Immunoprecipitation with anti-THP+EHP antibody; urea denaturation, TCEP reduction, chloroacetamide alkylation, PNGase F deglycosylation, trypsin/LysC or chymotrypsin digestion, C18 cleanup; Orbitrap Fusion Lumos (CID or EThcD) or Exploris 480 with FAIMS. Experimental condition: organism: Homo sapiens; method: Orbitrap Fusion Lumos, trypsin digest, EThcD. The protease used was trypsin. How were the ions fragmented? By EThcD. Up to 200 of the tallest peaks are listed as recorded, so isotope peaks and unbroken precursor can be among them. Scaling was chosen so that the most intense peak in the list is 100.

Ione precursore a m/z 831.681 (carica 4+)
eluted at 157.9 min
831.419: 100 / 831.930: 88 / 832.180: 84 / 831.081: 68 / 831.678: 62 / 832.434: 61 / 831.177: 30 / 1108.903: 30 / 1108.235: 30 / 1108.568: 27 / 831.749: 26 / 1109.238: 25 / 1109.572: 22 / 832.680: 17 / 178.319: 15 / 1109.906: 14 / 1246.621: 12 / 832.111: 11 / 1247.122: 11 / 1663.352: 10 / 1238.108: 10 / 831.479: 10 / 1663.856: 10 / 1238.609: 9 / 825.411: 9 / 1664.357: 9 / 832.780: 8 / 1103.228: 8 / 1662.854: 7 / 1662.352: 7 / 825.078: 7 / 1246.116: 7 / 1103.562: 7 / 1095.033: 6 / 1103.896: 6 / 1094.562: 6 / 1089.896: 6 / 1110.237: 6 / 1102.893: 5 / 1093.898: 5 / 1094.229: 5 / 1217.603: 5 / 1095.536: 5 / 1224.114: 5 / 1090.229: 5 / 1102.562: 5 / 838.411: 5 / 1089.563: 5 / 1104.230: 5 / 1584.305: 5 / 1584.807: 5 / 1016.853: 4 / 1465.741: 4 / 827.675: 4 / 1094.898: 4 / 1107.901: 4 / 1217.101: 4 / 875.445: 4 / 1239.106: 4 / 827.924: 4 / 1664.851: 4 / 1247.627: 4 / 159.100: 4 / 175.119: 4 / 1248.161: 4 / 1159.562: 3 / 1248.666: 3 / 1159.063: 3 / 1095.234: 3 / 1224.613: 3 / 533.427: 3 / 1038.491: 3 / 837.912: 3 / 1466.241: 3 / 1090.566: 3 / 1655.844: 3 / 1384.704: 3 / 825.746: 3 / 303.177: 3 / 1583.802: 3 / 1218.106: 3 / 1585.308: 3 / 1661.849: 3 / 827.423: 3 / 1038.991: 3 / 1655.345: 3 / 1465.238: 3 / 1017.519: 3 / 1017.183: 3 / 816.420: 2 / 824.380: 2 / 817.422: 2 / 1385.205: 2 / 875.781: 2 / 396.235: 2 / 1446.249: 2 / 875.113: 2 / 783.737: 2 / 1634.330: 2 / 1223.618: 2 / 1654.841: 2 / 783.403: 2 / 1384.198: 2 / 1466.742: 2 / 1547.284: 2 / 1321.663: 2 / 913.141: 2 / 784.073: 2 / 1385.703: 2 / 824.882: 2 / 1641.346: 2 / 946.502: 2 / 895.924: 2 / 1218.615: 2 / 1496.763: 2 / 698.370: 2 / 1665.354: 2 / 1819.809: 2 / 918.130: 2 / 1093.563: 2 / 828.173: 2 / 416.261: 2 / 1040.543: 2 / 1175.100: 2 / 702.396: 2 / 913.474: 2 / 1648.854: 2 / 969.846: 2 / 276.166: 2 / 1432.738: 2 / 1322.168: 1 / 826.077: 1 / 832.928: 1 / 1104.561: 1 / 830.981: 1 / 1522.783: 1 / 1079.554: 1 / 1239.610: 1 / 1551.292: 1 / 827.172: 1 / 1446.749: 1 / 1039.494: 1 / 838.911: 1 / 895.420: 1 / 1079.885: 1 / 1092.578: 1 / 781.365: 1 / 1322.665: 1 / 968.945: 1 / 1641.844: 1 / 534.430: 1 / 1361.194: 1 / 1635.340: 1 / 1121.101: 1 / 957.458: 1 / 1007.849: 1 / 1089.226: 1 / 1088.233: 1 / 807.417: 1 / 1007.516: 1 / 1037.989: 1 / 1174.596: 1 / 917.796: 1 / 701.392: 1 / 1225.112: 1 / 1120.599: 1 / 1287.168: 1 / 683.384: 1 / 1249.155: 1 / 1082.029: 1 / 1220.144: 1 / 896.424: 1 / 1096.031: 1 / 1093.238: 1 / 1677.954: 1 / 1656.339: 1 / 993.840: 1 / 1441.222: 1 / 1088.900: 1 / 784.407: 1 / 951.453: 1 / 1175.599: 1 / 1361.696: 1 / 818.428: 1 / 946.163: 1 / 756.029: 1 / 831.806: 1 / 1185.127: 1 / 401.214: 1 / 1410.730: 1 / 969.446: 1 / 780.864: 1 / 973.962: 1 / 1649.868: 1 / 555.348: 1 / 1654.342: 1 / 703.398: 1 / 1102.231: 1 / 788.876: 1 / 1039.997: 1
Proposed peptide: AHGITVSNC[+57.0215]QGYGTPSVAQHTIMLLLNLATR
Confidence in the match: 90%
Alternatives: none found
PTMs: carbamidomethylation on C9 | Molecular formula: C143H235N43O44S2 | Backbone bonds with an ion: 11 of 30 | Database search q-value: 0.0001
Fragment annotation: 831.930 (precursor⁴⁺ iso1); 832.180 (precursor⁴⁺ iso2); 831.678 (precursor⁴⁺); 832.434 (precursor⁴⁺ iso3); 1108.903 (precursor³⁺ iso1); 1108.568 (precursor³⁺); 1109.238 (precursor³⁺ iso2); 1109.572 (precursor³⁺ iso3); 1663.352 (precursor²⁺ iso2); 1663.856 (precursor²⁺ iso3); 1662.854 (precursor²⁺ iso1); 1662.352 (precursor²⁺); 1584.305 (c_30²⁺ iso1); 1584.807 (c_30²⁺ iso2); 1016.853 (b_29³⁺); 1465.741 (z_27²⁺ iso1); 827.675 (precursor-NH3⁴⁺ iso1); 827.924 (precursor-NH3⁴⁺ iso2); 159.100 (z_1); 175.119 (y_1); 1466.241 (z_27²⁺ iso2); 1384.704 (c_26²⁺ iso1); 1583.802 (c_30²⁺); 1585.308 (c_30²⁺ iso3); 827.423 (precursor-NH3⁴⁺); 1465.238 (z_27²⁺); 1017.519 (b_29³⁺ iso2); 1017.183 (b_29³⁺ iso1); 824.380 (c_16²⁺); 1385.205 (c_26²⁺ iso2); 396.235 (c_4); 1384.198 (c_26²⁺); 1466.742 (z_27²⁺ iso3); 1321.663 (z_24²⁺); 1385.703 (c_26²⁺ iso3); 824.882 (c_16²⁺ iso1); 828.173 (precursor-NH3⁴⁺ iso3); 276.166 (y_2); 1322.168 (z_24²⁺ iso1); 1079.554 (z_30³⁺); 827.172 (precursor-H2O⁴⁺); 1079.885 (z_30³⁺ iso1); 781.365 (c_15²⁺ iso1); 1322.665 (z_24²⁺ iso2); 1121.101 (z_21²⁺ iso1); 957.458 (c_9); 1120.599 (z_21²⁺); 683.384 (c_7); 1677.954 (z_15); 1441.222 (c_27²⁺); 780.864 (c_15²⁺)
Likely interfering peptide: LNTIITEAC[+57.0215]EGLEEVDGDLIQR (3+, m/z 830.08): 303.177 (y_2); 416.261 (y_3); 555.348 (b_5); 701.392 (y_6); 816.420 (y_7)